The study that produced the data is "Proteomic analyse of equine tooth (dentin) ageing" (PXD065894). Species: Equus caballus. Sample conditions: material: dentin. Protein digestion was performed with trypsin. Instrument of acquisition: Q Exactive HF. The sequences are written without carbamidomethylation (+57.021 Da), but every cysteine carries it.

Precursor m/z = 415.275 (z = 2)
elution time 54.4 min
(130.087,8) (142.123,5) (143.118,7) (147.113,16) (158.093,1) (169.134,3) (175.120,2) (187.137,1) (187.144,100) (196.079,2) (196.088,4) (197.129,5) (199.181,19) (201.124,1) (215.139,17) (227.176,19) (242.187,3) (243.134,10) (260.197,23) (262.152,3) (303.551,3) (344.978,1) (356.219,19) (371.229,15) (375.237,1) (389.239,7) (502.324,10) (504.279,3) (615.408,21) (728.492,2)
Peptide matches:
1) LTLLQ(deam)LK, probability 0.45
2) ITILQ(deam)LK, probability 0.45
3) ITIEILK, probability 0.05
What each peak is under the best match:
- 147.113: y1
- 260.197: y2
- 389.239: y3
- 502.324: y4
- 615.408: y5
- 215.139: b2
- 130.087: y1-NH3
- 242.187: y2-H2O
- 371.229: y3-H2O
- 197.129: b2-H2O
- 187.144: a2
- 199.181: LL-CO internal
- 227.176: LL internal
- 243.134: LQ(deam) internal
- 356.219: LLQ(deam) internal